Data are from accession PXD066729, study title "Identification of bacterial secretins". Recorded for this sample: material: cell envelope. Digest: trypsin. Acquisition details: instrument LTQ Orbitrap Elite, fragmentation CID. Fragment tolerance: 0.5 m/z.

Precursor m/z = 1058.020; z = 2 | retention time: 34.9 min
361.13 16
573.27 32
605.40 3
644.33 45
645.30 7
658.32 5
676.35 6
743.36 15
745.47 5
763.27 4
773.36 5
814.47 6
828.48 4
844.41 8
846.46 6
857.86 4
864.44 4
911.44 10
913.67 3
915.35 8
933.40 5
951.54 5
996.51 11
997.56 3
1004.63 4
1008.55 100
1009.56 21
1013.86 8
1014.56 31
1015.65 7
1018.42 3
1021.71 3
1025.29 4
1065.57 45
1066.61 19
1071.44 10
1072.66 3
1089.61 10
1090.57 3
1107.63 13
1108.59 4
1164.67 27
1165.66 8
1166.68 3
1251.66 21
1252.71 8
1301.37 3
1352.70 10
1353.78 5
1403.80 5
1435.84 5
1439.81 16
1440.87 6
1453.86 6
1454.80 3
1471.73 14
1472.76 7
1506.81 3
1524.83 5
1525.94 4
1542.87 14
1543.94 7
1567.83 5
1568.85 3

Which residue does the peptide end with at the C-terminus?
Arginine, i.e. R.

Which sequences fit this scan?
ALTDFGASTSVGPPAVAPDGER
Confidence: high, 99%

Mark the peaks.
- 1008.55: y10
- 644.33: y6
- 1065.57: y11
- 573.27: y5
- 1164.67: y12
- 1251.66: y13
- 1009.56: y10 M+1
- 1066.61: y11 M+1
- 1439.81: y15
- 361.13: y3
- 743.36: y7
- 1471.73: b16
- 1542.87: b17
- 1107.63: b12
- 1089.61: b12-H2O
- 911.44: y9
- 1352.70: y14
- 1252.71: y13 M+1
- 1165.66: y12 M+1
- 1543.94: b17 M+1
- 645.30: y6 M+1
- 1472.76: b16 M+1
- 814.47: y8
- 676.35: b7
- 1453.86: b16-H2O
- 1440.87: y15 M+1
- 846.46: b9-H2O
- 1567.83: y17
- 933.40: b10-H2O
- 745.47: b8-H2O
- 658.32: b7-H2O
- 951.54: b10
- 1524.83: b17-H2O
- 1353.78: y14 M+1
- 763.27: b8
- 864.44: b9
- 1525.94: b17-H2O M+1
- 1108.59: b12 M+1
- 1454.80: b16-H2O M+1
- 605.40: b6
- 1568.85: y17 M+1

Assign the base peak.
The annotation at m/z 1008.55 is y10, which stands for the last 10 residues (PPAVAPDGER), charge 1+.

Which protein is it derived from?
Uncharacterized protein (MXAN_4181, Q1D4R7, Myxococcus xanthus), residues 467 to 488.

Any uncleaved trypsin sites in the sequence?
No missed sites.